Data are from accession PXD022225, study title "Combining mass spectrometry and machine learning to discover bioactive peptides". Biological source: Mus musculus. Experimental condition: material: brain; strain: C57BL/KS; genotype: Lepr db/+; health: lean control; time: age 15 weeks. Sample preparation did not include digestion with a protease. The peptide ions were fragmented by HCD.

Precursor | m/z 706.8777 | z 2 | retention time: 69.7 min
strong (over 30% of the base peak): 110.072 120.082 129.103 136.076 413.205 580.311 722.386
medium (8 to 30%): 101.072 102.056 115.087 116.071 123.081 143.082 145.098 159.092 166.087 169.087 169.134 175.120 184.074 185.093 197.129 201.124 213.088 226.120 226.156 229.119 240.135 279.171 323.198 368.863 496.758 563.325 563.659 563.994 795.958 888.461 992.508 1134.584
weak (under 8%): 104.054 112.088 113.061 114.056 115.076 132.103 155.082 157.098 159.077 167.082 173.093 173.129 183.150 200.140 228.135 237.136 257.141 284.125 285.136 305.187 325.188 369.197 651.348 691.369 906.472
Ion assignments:
mz,ion
166.087,y1
279.171,y2
691.369,y6
143.082,b2
240.135,b3
580.311,b6
651.348,b7
722.386,b8
906.472,b10
1134.584,b12
888.461,b10-H2O
115.087,a2
284.125,internal PDA
413.205,internal PSID
120.082,imm(F)
Sequences that fit:
1. AAPKPDAAPSIDLF	99%
Mods: none; Elemental formula: C65H101N15O20; Calculated mass: 1411.7347 Da; Precursor mass error: +4.3 ppm; Intensity explained: 29%; Species: Mus musculus; Measured neutral mass: 1411.741 Da; Order not shown by the fragments: K4-D6, P9-S10, I11-D12